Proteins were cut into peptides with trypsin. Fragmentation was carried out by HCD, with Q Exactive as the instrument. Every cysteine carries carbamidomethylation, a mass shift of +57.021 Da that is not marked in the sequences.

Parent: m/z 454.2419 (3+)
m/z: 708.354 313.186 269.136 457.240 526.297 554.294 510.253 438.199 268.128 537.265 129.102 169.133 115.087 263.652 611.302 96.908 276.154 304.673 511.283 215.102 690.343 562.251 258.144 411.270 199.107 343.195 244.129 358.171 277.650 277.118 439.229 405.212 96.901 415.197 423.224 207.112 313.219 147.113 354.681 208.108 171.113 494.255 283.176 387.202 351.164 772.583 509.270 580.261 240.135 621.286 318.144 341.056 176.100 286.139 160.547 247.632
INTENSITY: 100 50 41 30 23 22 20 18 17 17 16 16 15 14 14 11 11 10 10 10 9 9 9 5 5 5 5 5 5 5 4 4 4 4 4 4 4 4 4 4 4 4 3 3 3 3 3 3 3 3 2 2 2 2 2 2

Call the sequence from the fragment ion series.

The precursor appears at m/z 454.2419 with charge 3+; its neutral mass is 1359.704 Da.

y series, C-terminal end first, starting from the mass of water plus a proton (19.018):
y1 147.113: +128.095 = K
y2 276.154: +129.041 = E
y3 423.224: +147.070 = F
y4 510.253: +87.029 = S
y5 611.302: +101.049 = T
y6 708.354: +97.052 = P
Step from the final y ion to the whole peptide (MH+): 652.36 = a stretch of undetermined residues

b series (read from the N-terminus; start 1.007, a proton):
b2 215.102: +214.095 = a gap, perhaps D + V
b3 343.195: +128.093 = K
b4 457.240: +114.045 = N
b5 554.294: +97.054 = P

Between the cleavages of b 554.294 and y 708.354, by the precursor mass: 99.07 = V

So far the sequence reads (214.095 Da)KNPVPTSFEK, with masses in place of the unread parts.

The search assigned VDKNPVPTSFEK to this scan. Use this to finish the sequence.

214.095 = VD (calculated 214.095)
The whole peptide comes to 1359.703 Da, against 1359.704 measured.

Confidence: high
Matched peaks: 708.354 (y6), 269.136 (b5-NH3^2), 457.240 (b4), 526.297 (a5), 554.294 (b5), 510.253 (y4), 268.128 (int. PTS-H2O), 537.265 (b5-NH3), 129.102 (y1-H2O), 611.302 (y5), 276.154 (y2), 215.102 (b2), 690.343 (y6-H2O), 562.251 (int. PTSFE), 258.144 (y2-H2O), 199.107 (int. PT), 343.195 (b3), 244.129 (int. DK), 358.171 (int. DKN), 277.650 (b5^2), 277.118 (int. FE), 439.229 (b4-H2O), 405.212 (y3-H2O), 423.224 (y3), 147.113 (y1), 354.681 (y6^2), 171.113 (int. PT-CO), 286.139 (int. PTS)